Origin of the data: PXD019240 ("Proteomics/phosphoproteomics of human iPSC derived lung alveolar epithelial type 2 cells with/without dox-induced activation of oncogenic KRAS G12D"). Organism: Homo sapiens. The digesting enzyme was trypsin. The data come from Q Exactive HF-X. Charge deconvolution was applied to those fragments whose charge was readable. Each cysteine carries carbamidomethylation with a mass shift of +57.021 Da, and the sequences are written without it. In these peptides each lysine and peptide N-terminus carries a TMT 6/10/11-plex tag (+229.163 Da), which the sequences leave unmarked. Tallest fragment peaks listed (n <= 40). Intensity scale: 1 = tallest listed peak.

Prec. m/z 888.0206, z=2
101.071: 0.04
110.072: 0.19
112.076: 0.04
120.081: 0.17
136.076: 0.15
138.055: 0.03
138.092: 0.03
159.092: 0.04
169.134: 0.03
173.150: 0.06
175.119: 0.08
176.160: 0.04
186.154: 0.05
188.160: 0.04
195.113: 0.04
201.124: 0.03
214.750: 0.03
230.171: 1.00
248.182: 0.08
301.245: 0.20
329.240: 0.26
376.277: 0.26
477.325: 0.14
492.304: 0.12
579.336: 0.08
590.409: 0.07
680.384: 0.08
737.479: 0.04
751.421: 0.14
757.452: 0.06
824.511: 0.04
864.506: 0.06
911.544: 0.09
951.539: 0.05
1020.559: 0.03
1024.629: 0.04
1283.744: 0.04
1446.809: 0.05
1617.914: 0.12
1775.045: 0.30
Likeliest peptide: VYSTALSSFLTK (prob. 99%)
Mods: only the fixed ones
Formula: C77[13C]8H137N15[15N]2O23
Calculated mass: 1774.0282 Da
Precursor mass error: -0.9 ppm
Share of listed intensity explained: 78%
Cleavages seen: 11 of 11
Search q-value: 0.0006
From protein: Myb-binding protein 1A (MYBBP1A, Q9BQG0)
Protein positions: 977-988
Stretches of unproven order: none
Ion assignments:
  120.081 Imm-F
  136.076 Imm-Y
  201.124 int. LS
  230.171 cleaved tag
  301.245 a1
  329.240 b1
  376.277 y1
  477.325 y2
  492.304 b2
  579.336 b3
  590.409 y3
  680.384 b4
  737.479 y4
  751.421 b5
  824.511 y5
  864.506 b6
  911.544 y6
  951.539 b7
  1020.559 b8-H2O
  1024.629 y7
  1283.744 y10
  1446.809 y11
  1775.045 precursor